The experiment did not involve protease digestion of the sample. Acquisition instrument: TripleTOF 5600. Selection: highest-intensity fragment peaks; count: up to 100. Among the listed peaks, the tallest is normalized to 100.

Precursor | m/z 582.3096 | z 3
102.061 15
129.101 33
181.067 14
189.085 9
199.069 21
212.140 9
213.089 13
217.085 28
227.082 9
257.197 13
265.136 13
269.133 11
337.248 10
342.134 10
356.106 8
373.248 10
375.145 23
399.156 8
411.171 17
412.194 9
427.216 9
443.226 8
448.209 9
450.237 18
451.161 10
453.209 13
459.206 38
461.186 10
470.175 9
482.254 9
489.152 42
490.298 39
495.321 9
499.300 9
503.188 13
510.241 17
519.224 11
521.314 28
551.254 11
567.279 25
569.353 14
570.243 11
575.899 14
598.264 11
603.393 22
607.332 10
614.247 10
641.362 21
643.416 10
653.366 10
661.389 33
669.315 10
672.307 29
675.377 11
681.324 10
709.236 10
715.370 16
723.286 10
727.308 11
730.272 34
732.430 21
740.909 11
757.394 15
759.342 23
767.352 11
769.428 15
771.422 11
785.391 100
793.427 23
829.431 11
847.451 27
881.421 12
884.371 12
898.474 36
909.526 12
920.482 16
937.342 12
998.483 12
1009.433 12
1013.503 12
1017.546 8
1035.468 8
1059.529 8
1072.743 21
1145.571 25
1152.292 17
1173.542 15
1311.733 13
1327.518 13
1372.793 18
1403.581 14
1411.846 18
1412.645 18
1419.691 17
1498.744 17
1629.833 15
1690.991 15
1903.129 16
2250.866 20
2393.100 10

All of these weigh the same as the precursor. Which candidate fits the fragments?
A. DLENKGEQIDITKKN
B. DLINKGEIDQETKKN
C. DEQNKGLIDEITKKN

C; DEQNKGLIDEITKKN.

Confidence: 99%
Assignments:
a2 217.085
b3-NH3 356.106
y4 490.298
b5-NH3 598.264
y5 603.393
b6 672.307
y6 732.430
a7 757.394
b7-H2O 767.352
b7 785.391
y7-H2O 829.431
y7 847.451
b8-NH3 881.421
b8 898.474
b9 1013.503
y12 1372.793